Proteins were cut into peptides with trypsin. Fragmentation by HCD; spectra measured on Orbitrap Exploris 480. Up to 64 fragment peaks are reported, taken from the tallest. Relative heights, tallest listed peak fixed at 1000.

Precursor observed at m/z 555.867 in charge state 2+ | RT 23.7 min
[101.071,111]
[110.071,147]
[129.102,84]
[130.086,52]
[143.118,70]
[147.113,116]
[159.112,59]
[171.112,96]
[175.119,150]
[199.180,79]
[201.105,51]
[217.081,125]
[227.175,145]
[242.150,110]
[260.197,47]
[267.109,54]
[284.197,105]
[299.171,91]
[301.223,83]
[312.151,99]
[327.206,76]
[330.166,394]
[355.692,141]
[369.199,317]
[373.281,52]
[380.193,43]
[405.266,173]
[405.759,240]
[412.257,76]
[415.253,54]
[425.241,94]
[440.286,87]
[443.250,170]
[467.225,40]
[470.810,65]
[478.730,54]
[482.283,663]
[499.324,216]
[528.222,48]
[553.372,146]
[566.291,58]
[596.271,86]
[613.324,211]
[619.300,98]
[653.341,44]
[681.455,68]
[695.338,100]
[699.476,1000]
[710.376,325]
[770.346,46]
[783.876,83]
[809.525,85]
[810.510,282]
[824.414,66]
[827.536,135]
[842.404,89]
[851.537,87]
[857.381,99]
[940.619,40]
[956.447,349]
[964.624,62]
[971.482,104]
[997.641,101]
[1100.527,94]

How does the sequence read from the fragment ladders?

In neutral form, the 2+ precursor at m/z 555.867 has a mass of 1109.719 Da.

We read the y series from the C-terminus, starting from water plus a proton (19.018):
y1 147.113: +128.095 = K
y2 260.197: +113.084 = L/I
y3 373.281: +113.084 = L/I
y? 699.476: +326.195 = a gap that this step does not resolve
y? 827.536: +128.060 = Q
y? 940.619: +113.083 = L/I
y? 997.641: +57.022 = G
Beyond the last y ion, up to the whole peptide (MH+): 113.09 = L/I

b series, read from the N-terminus, beginning at a proton (1.007):
b2 171.112: +170.105 = tentatively A + V, or G + L/I, order unknown
b3 284.197: +113.085 = L/I
b4 412.257: +128.060 = Q
b? 851.537: +439.280 = a gap that this step does not resolve
b? 964.624: +113.087 = L/I
The whole peptide (MH+ - H2O) lies 128.09 above the last b ion, matching K

From these steps alone: LGLQ[326.195]LLK. L stands for leucine or isoleucine, which have the same mass.

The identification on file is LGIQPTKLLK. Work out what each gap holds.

- PTK: calculated 326.195, observed 326.195
Peptide mass: 1109.717 Da (calculated).

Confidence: 99%
Peak annotations: 699.476 -> y6, 810.510 -> y7-NH3, 405.759 -> y7-NH3²⁺, 499.324 -> y9²⁺, 405.266 -> y7-H2O²⁺, 553.372 -> PTKLL internal, 827.536 -> y7, 147.113 -> y1, 101.071 -> imm(Q), 284.197 -> b3, 997.641 -> y9, 171.112 -> b2, 299.171 -> GIQ internal, 851.537 -> b8, 440.286 -> PTKL internal, 809.525 -> y7-H2O, 129.102 -> y1-H2O, 412.257 -> b4, 143.118 -> a2, 470.810 -> y8²⁺, 964.624 -> b9, 373.281 -> y3, 130.086 -> y1-NH3, 260.197 -> y2, 940.619 -> y8
Probable second peptide in the scan: VSELHEFNPMLGHR [z=3] - 175.119 -> y1, 369.199 -> y3, 482.283 -> y4, 566.291 -> b5, 613.324 -> y5, 695.338 -> b6, 710.376 -> y6, 824.414 -> y7, 842.404 -> b7, 956.447 -> b8, 971.482 -> y8, 1100.527 -> y9